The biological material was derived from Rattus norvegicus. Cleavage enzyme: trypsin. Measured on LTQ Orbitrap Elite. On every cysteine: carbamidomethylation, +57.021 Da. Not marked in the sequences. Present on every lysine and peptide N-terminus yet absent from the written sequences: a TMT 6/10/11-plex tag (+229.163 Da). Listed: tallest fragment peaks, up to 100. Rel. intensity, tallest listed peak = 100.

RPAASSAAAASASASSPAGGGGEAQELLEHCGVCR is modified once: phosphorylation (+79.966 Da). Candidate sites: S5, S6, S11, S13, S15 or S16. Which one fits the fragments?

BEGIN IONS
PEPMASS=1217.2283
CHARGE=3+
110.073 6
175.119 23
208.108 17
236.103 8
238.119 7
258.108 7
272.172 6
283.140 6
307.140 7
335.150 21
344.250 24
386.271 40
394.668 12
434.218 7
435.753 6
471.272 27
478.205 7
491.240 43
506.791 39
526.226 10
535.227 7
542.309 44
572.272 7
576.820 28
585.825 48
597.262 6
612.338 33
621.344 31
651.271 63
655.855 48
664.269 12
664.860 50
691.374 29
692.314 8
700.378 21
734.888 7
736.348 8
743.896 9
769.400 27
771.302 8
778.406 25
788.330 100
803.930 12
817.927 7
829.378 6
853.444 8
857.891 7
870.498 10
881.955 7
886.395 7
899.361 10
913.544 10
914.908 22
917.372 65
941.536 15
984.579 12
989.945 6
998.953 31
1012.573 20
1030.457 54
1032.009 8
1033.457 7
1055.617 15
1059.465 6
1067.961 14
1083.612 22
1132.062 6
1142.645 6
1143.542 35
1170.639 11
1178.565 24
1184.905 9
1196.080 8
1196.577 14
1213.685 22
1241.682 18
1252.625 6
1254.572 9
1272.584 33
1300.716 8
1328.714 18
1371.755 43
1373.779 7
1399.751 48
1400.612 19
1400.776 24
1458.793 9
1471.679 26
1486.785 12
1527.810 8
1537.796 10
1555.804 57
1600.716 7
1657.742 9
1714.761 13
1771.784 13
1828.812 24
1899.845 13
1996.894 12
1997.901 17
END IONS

A modification at S16 accounts for b15++ at 743.896 and b15 at 1486.785, whereas one at S15 does not. With the modification on S16 there is a fit to b13++ at 664.860, b14++ at 700.378 and b14 at 1399.751; with it on S13 there is not. A modification at S16 accounts for b11++ at 585.825, b13++ at 664.860 and b14 at 1399.751, whereas one at S11 does not. RPAASSAAAASASASS[Phospho]PAGGGGEAQELLEHCGVCR, modified at S16.

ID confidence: high
Fragment assignments: 175.119 y1, 335.150 y2, 434.218 y3, 491.240 y4, 651.271 y5, 788.330 y6, 394.668 y6++, 917.372 y7, 1030.457 y8, 1143.542 y9, 572.272 y9++, 1272.584 y10, 1471.679 y12, 736.348 y12++, 1600.716 y13, 1657.742 y14, 829.378 y14++, 1714.761 y15, 857.891 y15++, 1771.784 y16, 886.395 y16++, 1828.812 y17, 914.908 y17++, 1899.845 y18, 1996.894 y19, 998.953 y19++, 386.271 b1, 870.498 b7, 435.753 b7++, 941.536 b8, 471.272 b8++, 1012.573 b9, 506.791 b9++, 1083.612 b10, 542.309 b10++, 1170.639 b11, 585.825 b11++, 1241.682 b12, 621.344 b12++, 1328.714 b13, 664.860 b13++, 1399.751 b14, 700.378 b14++, 1486.785 b15, 743.896 b15++, 771.302 y6-NH3, 899.361 y7-H2O, 1254.572 y10-H2O, 692.314 y11-NH3++, 989.945 y19-H2O++, 1033.457 y20-H3PO4++, 576.820 b11-H2O++, 612.338 b12-H2O++, 655.855 b13-H2O++, 691.374 b14-H2O++, 734.888 b15-H2O++, 1555.804 b16-H3PO4, 778.406 b16-H3PO4++, 913.544 a8, 984.579 a9, 1055.617 a10, 1142.645 a11, 1213.685 a12, 1300.716 a13, 1371.755 a14, 1458.793 a15, 258.108 int(QE), 283.140 int(PAGG), 110.073 H immonium, 1997.901 y19 isotope